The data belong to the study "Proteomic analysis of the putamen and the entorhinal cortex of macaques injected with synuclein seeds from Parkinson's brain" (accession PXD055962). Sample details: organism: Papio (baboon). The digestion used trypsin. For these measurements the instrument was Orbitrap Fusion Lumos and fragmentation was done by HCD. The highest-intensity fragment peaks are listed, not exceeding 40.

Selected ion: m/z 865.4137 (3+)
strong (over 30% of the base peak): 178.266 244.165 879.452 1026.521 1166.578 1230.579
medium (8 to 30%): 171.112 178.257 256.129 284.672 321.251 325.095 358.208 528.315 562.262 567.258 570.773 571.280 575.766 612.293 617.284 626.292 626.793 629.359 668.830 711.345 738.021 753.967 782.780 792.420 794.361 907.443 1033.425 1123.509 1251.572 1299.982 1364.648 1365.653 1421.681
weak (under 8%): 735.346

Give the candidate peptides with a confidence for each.
TPGTWNHITDQIGM(ox)FSYTGLNPK, 99%

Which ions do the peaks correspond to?
- a2, 171.112
- y2, 244.165
- b3, 256.129
- y3, 358.208
- y5, 528.315
- b10(2+), 562.262
- b11-H2O(2+), 617.284
- b11(2+), 626.292
- b11(2+) isotope, 626.793
- y6, 629.359
- b13(2+), 711.345
- y7, 792.420
- b7, 794.361
- y8, 879.452
- b8, 907.443
- y9, 1026.521
- b10, 1123.509
- y11-CH4SO, 1166.578
- y11, 1230.579
- b11, 1251.572
- b12, 1364.648
- b12 isotope, 1365.653
- b13, 1421.681

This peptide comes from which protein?
Aspartate aminotransferase (GOT1, A0A096P648, Papio anubis), residues 347 to 369.

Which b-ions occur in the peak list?
b3, b7, b8, b10, b11, b12 and b13.

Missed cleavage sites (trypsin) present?
None.